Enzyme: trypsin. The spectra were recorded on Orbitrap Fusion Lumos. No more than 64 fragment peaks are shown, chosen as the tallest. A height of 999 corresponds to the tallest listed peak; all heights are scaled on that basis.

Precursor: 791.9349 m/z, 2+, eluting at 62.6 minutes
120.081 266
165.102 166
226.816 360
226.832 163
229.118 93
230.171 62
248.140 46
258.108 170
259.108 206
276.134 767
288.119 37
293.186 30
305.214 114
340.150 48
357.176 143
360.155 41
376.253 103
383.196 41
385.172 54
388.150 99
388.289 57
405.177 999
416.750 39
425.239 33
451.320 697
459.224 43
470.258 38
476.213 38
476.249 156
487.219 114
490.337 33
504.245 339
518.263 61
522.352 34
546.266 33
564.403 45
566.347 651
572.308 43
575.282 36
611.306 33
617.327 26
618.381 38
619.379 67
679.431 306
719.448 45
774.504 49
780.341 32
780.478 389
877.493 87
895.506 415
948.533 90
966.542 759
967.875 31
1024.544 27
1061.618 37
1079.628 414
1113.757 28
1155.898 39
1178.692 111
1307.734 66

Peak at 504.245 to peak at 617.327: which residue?
A residue mass of 113.084, that of leucine or isoleucine (L/I), matches the observed gap of 113.082.

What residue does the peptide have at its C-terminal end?
Lysine, written K.

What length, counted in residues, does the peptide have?
The peptide has 11 residues.

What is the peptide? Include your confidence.
FQEVIADTIDK[TMTpro]
P(correct): 0.99
Close rivals: nothing close

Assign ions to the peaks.
y1 451.320
y2 566.347
y3 679.431
y4 780.478
y5 895.506
y6 966.542
y7 1079.628
y8 1178.692
y9 1307.734
b2 276.134
b3 405.177
b4 504.245
b5 617.327
y5-H2O 877.493
y6-H2O 948.533
y7-H2O 1061.618
b2-NH3 259.108
b3-NH3 388.150
b4-NH3 487.219
a2 248.140
a4 476.249
int EV 229.118
int QE 258.108
int ADT 288.119
int QEV 357.176
int QEVI 470.258
imm. F 120.081
intact tag 305.214

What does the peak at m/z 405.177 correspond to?
m/z 405.177 is identified as b3, representing the first 3 residues (FQE), charge 1+.

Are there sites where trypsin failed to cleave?
No.

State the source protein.
oxoglutarate dehydrogenase (succinyl-transferring) (sucA, Q6MJP2), residues 767 to 777.

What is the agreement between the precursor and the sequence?
The calculated m/z equals 791.9360; accordingly, the error equals -1.4 ppm.